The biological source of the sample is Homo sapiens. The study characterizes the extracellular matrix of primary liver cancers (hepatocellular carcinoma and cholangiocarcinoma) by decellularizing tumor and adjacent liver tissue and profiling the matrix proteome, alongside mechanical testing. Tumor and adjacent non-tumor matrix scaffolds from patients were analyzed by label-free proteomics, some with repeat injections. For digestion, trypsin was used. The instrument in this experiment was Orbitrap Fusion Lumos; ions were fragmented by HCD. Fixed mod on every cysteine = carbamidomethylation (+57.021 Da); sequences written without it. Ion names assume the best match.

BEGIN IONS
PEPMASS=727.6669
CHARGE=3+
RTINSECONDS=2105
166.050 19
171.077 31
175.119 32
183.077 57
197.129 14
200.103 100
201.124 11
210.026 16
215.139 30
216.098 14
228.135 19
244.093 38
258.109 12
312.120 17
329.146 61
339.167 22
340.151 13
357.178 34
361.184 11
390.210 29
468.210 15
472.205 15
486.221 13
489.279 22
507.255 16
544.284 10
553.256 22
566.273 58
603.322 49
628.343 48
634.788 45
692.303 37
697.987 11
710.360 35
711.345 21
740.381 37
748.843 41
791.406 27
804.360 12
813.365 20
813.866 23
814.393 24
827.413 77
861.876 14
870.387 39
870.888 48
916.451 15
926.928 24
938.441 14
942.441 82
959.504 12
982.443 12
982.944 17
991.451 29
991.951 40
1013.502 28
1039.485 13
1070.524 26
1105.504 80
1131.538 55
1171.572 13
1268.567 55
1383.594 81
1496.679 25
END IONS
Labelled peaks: 175.119 y1, 183.077 b2-NH3, 200.103 b2, 216.098 int NT, 228.135 int LN, 244.093 int NE, 258.109 int QE, 312.120 b3-NH3, 329.146 b3, 339.167 int ELN-H2O, 357.178 int ELN, 390.210 y3, 472.205 int NELD, 486.221 int ELNE, 489.279 y4, 553.256 y9++, 603.322 y5, 634.788 y10++, 692.303 y11++, 740.381 y6, 748.843 y12++, 804.360 y13-H2O++, 813.365 y13++, 813.866 y13++ isotope, 827.413 y7, 861.876 y14-NH3++, 870.387 y14++, 870.888 y14++ isotope, 926.928 y15++, 942.441 y8, 982.443 y16-H2O++, 982.944 y16-NH3++, 991.451 y16++, 991.951 y16++ isotope, 1105.504 y9, 1268.567 y10, 1383.594 y11, 1496.679 y12
Putative IDs: {"AQELNELDYYDSHNVNTR": "99%"}
Modifications: none
Monoisotopic mass: 2179.9770 Da
Share of listed intensity explained: 70%
Cleavages seen: 15 of 17
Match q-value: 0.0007
From protein: Alpha-actinin-4 (ACTN4, O43707)
Position in protein: 477-494
Neutral mass: 2179.979 Da
Order not fixed by the main ion series: A1-Q2, N16-T17